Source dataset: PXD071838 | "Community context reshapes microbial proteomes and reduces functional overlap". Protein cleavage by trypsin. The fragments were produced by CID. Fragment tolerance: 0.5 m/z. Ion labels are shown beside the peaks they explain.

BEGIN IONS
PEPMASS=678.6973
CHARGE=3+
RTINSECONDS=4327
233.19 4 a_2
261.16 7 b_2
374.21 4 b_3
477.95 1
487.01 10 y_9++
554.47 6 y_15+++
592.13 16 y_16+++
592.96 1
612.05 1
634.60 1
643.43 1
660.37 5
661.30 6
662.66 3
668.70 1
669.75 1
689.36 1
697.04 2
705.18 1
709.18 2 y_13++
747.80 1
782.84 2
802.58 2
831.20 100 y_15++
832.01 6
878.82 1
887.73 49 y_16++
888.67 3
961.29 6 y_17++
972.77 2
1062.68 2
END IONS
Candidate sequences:
1. IFLPFVDDDPKTAEVISK (90%)
Molecular formula: C95H148N20O29 | Calculated mass: 2033.0721 Da | Error: -1.0 ppm | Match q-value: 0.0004 | From protein: DUF4132 domain-containing protein (SAMN02745229_02635, A0A1M5ZTS7) | Protein positions: 1678-1695 | Neutral mass: 2033.070 Da